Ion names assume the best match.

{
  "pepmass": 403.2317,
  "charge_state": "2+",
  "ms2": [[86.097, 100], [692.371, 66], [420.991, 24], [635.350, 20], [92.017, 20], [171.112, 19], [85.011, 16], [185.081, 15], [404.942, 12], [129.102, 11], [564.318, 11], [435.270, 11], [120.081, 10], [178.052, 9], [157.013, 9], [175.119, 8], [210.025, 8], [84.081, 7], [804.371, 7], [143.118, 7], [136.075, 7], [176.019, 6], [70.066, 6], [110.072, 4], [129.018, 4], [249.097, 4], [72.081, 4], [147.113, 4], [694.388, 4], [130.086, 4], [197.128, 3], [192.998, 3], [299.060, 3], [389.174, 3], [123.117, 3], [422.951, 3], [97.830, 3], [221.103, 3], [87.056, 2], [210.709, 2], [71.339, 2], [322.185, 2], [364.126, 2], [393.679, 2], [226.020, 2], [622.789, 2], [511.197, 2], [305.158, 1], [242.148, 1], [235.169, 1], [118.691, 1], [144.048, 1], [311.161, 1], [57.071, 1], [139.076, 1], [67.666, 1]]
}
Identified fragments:
175.119: y1+ +R
322.185: y2+ +F
435.270: y3+ +L
564.318: y4+ +E
635.350: y5+ +A
692.371: y6+ +G
171.112: b2+ +LG
242.148: b3+ +A
305.158: y2-NH3+
143.118: a2+
86.097: immonium L/I
120.081: immonium F
Candidate peptides:
1) LGAELFR | 0.99
Mods: none
Error: -0.7 ppm
Explained intensity: 53%
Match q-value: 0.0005
From protein: Large ribosomal subunit protein uL13 (rplM, A0A1M5GAA6)
Residues the ladder does not order: none

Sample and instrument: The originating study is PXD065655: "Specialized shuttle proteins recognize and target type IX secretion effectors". Sample: Flavobacterium johnsoniae. Proteolysis was carried out with trypsin. Acquired on Q Exactive Plus. Fragment peaks have been charge-reduced to 1+ wherever their charge could be determined.